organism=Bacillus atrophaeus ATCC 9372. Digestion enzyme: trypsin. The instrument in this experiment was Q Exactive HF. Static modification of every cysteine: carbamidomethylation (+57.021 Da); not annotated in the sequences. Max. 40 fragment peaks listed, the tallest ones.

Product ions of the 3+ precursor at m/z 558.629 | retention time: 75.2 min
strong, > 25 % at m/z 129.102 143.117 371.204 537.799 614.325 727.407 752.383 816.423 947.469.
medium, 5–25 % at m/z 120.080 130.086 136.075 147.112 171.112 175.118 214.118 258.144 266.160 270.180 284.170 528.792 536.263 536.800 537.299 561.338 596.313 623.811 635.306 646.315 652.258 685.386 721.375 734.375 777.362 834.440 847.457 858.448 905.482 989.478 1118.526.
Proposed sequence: GISGLKEMMLGSVSHK
Probability correct: 99%
Modified residues: none; Molecular formula: C71H124N20O22S2; Theoretical neutral mass: 1672.8640 Da; Cleavages seen: 11 of 15; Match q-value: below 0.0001; From protein: Universal stress protein (BATR1942_17650, A0ABM5M2S6); Residues: 120-135; Order taken from the database: G1-I2, G4-L5, G11-V13
Fragment ions: y6 at 614.325, a2 at 143.117, y1-H2O at 129.102, y7 at 727.407, b8 at 816.423, y14++ at 752.383, b9 at 947.469, y3 at 371.204, b2 at 171.112, y1 at 147.112, y1-NH3 at 130.086, y8 at 858.448, b3 at 258.144, b7 at 685.386, y10 at 1118.526, y2 at 284.170, y6-H2O at 596.313, y9 at 989.478, y11++ at 623.811, y2-H2O at 266.160